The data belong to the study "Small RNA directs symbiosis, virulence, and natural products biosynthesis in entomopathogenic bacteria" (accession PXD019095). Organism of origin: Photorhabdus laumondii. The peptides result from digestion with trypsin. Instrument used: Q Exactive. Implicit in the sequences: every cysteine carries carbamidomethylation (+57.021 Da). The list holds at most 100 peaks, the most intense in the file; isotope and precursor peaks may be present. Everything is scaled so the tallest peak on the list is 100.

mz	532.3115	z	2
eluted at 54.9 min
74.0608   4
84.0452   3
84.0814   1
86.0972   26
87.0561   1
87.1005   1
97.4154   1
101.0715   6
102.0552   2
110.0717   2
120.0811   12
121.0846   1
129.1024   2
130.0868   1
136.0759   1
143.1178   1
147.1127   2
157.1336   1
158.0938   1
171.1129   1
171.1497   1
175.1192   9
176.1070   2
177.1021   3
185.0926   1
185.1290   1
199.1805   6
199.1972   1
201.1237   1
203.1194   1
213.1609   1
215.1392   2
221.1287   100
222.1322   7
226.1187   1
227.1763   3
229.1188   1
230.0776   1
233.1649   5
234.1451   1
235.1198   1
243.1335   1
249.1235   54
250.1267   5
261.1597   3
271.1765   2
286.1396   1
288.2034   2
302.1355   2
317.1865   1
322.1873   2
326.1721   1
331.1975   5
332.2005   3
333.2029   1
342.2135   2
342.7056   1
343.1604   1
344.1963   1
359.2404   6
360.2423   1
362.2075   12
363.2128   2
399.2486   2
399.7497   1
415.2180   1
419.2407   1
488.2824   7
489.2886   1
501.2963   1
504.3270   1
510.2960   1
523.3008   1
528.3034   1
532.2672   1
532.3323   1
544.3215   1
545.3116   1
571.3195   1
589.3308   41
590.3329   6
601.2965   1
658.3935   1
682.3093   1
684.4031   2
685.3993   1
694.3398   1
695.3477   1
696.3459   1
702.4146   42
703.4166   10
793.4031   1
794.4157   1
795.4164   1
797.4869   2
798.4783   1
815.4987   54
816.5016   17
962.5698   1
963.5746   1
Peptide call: TFLLTEALR
Confidence: near certain, 99%
Elemental formula: C49H82N12O14 | Mass error: +1.0 ppm | Matched intensity: 90% | Bonds covered: 8 of 8 | Observed mass: 1062.608 Da | Order taken from the database: none
Assigned peaks:
mz,ion
221.1287,a2
815.4987,y7
249.1235,b2
702.4146,y6
589.3308,y5
86.0972,immonium L/I
816.5016,y7 iso1
362.2075,b3
120.0811,immonium F
703.4166,y6 iso1
175.1192,y1
488.2824,y4
222.1322,a2 iso1
199.1805,internal-LL-28
590.3329,y5 iso1
359.2404,y3
250.1267,b2 iso1
233.1649,internal-FL-28
74.0608,a1
261.1597,internal-FL
227.1763,internal-LL
84.0452,immonium E-18
399.2486,y7-18^2+
363.2128,b3 iso1
215.1392,internal-LT
102.0552,immonium E
684.4031,y6-18
302.1355,internal-TEA
797.4869,y7-18
271.1765,y2-17
342.2135,y3-17
288.2034,y2
342.7056,y6-18^2+
344.1963,b3-18
962.5698,y8
798.4783,y7-17
157.1336,internal-AL-28
415.2180,internal-LTEA
185.1290,internal-AL
523.3008,prec-18^2+
963.5746,y8 iso1
87.1005,immonium L/I iso1
158.0938,y1-17
571.3195,y5-18
489.2886,y4 iso1
685.3993,y6-18 iso1
121.0846,immonium F iso1
399.7497,y7-18^2+ iso1
360.2423,y3 iso1